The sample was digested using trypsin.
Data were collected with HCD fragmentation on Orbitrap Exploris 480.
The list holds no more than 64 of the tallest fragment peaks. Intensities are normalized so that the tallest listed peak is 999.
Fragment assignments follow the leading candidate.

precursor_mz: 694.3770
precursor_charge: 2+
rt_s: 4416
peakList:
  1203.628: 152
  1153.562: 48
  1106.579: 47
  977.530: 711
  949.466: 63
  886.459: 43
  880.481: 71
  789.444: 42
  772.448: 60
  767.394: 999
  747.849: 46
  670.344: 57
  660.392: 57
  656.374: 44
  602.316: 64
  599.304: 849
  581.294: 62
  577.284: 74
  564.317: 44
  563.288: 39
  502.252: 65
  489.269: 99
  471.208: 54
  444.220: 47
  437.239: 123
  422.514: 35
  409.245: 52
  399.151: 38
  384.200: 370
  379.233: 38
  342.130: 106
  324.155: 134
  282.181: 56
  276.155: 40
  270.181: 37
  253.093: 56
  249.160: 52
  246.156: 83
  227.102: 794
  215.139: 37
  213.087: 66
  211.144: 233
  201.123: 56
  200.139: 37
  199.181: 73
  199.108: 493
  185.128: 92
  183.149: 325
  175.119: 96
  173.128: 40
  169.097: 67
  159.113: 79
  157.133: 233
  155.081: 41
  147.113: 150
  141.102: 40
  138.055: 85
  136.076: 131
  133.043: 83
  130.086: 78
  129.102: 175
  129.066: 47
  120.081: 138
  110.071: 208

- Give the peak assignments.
  129.102 -> y1-H2O, 130.086 -> y1-NH3, 141.102 -> PA-CO internal, 147.113 -> y1, 157.133 -> a2, 169.097 -> PA internal, 183.149 -> LP-CO internal, 185.128 -> b2, 199.108 -> PE-CO internal, 211.144 -> LP internal, 227.102 -> PE internal, 276.155 -> y2, 282.181 -> b3, 324.155 -> PEP internal, 379.233 -> PLPA internal, 384.200 -> y7(2+), 437.239 -> LPEP internal, 489.269 -> y9(2+), 502.252 -> y4, 581.294 -> y5-H2O, 599.304 -> y5, 602.316 -> y11(2+), 670.344 -> y6, 767.394 -> y7, 789.444 -> b8, 880.481 -> y8, 977.530 -> y9, 1106.579 -> y10, 1203.628 -> y11

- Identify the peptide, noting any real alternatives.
  ALPEPLPAPPEEK
Posterior probability: 0.99
Other possibilities: none found